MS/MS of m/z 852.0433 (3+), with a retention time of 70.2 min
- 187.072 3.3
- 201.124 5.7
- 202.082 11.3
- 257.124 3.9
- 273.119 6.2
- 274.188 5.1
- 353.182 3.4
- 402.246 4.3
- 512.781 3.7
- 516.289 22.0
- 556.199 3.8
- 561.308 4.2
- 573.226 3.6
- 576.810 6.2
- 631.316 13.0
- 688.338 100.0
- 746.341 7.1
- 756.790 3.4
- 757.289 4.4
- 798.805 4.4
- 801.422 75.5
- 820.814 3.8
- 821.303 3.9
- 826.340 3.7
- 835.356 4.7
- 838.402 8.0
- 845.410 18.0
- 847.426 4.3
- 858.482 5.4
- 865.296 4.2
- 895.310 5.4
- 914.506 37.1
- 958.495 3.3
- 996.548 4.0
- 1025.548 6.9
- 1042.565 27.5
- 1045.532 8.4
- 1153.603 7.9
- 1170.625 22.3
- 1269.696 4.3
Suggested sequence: NSAGNEVAVTC(+57.02)EVQQLLGDNQVR and an iron(III) ion in place of three protons (+52.911 Da), position not fixed by the fragments (confidence 90%)
Protein: ATP synthase subunit beta (atpD, P26527)
Taxon: Synechocystis sp.
Neutral mass: 2553.108 Da
Identified fragments: int VT 201.124 | b2 202.082 | int QQ 257.124 | b3 273.119 | y2 274.188 | y3 402.246 | y9-H2O^2 512.781 | y4 516.289 | y10-H2O^2 576.810 | y5 631.316 | y6 688.338 | y7 801.422 | b9 895.310 | y8 914.506 | y9 1042.565 | y10-NH3 1153.603 | y10 1170.625 | y11 1269.696

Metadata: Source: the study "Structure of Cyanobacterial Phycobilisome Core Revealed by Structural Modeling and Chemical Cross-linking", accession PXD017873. Sample: Synechocystis sp. PCC 6803 substr. GT-S. Experimental condition: treatment: BS3 chemical cross-linking. Proteolysis: trypsin. Instrument: Q Exactive HF.